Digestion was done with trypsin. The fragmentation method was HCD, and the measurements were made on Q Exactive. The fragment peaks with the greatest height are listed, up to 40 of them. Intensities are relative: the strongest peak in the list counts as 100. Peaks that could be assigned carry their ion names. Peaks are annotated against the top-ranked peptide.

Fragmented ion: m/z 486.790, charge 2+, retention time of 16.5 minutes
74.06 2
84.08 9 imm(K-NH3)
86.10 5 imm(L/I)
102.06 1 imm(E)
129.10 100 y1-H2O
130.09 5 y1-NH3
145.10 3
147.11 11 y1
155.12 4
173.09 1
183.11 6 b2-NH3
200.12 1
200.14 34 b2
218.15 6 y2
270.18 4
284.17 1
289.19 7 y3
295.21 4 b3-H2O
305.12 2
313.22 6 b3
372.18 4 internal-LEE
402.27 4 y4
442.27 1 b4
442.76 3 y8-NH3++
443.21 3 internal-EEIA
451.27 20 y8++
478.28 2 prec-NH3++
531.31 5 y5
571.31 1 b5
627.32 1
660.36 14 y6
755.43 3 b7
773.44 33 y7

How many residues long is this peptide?
Residue count: 9.

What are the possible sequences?
AKLEEIAAK, probability 0.99